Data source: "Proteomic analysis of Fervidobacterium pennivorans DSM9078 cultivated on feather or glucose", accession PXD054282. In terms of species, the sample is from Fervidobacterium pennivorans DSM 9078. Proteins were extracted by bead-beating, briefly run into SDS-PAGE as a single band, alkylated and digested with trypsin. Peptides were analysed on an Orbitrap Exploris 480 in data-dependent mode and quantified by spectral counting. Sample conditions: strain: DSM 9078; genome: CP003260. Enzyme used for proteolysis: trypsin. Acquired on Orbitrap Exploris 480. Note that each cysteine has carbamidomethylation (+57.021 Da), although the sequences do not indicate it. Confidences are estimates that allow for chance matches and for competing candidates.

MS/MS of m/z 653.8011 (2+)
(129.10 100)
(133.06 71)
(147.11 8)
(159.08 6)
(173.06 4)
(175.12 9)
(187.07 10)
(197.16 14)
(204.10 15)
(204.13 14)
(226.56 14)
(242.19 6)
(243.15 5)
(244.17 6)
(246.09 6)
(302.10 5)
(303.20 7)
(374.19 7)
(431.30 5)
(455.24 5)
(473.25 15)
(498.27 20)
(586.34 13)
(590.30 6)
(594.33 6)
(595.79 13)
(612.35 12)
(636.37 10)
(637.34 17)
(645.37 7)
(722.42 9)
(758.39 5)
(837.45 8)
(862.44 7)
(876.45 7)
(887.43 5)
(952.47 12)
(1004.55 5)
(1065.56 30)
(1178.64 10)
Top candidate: MNKVLGDEESAN
Match confidence: confident
Alternatives: n/a
Modified residues: none | Mass error: +0.4 ppm | Share of listed intensity explained: 29% | Cleavages seen: 8 of 11 | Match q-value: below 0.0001 | Organism: Fervidobacterium pennivorans | Observed mass: 1305.588 Da | Peptide ends: one end was not made by the enzyme
Interpreted peaks:
(129.10 100) = n/a
(133.06 71) = y1
(147.11 8) = n/a
(159.08 6) = n/a
(173.06 4) = n/a
(175.12 9) = n/a
(187.07 10) = y2-NH3
(197.16 14) = n/a
(204.10 15) = y2
(204.13 14) = n/a
(226.56 14) = n/a
(242.19 6) = n/a
(243.15 5) = n/a
(244.17 6) = n/a
(246.09 6) = b2
(302.10 5) = int(GDE)
(303.20 7) = n/a
(374.19 7) = b3
(431.30 5) = n/a
(455.24 5) = n/a
(473.25 15) = b4
(498.27 20) = n/a
(586.34 13) = b5
(590.30 6) = n/a
(594.33 6) = n/a
(595.79 13) = n/a
(612.35 12) = n/a
(636.37 10) = n/a
(637.34 17) = n/a
(645.37 7) = n/a
(722.42 9) = n/a
(758.39 5) = b7
(837.45 8) = n/a
(862.44 7) = n/a
(876.45 7) = n/a
(887.43 5) = b8
(952.47 12) = n/a
(1004.55 5) = n/a
(1065.56 30) = n/a
(1178.64 10) = n/a